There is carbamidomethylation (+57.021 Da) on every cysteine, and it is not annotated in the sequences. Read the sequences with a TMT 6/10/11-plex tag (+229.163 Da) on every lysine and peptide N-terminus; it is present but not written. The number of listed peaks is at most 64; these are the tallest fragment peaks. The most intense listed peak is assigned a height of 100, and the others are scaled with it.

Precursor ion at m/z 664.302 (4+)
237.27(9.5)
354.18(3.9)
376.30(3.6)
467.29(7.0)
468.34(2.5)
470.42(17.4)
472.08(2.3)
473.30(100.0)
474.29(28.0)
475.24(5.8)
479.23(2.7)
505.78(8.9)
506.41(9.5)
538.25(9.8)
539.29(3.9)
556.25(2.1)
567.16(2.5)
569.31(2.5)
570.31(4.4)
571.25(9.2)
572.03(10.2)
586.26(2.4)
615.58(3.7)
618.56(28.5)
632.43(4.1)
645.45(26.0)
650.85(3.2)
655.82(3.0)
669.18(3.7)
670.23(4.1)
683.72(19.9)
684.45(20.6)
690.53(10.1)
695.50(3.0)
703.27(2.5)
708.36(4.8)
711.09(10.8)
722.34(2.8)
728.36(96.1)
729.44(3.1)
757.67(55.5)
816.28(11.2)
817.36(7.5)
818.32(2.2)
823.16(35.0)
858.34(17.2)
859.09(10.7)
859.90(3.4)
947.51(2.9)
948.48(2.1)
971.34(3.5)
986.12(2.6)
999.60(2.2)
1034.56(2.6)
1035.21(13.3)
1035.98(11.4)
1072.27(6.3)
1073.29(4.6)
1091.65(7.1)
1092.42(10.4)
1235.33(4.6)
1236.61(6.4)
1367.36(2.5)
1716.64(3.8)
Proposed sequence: DNDS[Phospho]ESDYMFMAPGAGAIPK
Match probability: 45%
Could also be: DNDSES[Phospho]DYMFMAPGAGAIPK, 40%
Same sequence; the site is what is uncertain.
From protein: Insulin receptor substrate 4 (IRS4, O14654)
Protein positions: 772-791
Peak annotations, taking the likeliest candidate: y1 +K 376.30 | y2 +P 473.30 | y2 2+ 237.27 | y3 +I 586.26 | y8 2+ 470.42 | y9 2+ +A 505.78 | y10 2+ +M 571.25 | b7 1072.27 | b8 +Y 1235.33 | b8 2+ 618.56 | b9 2+ +M 683.72 | b10 2+ +F 757.67 | b11 2+ +M 823.16 | b16 2+ 999.60 | b17 2+ +A 1035.21 | b3-H2O 556.25 | b10-H3PO4 2+ 708.36 | b17-H3PO4 2+ 986.12 | b12 2+ or b13-H3PO4 2+ 858.34 | y2 13C 474.29 | b7 13C 1073.29

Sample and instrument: Species of origin: Homo sapiens. Sample conditions: strain: HEK293T; material: cells; extract: phosphopeptide enrichment (Fe-NTA); fraction: 5. The digestion used trypsin. Instrument = Orbitrap Fusion Lumos; fragmentation = CID. Fragment tolerance: 0.5 m/z.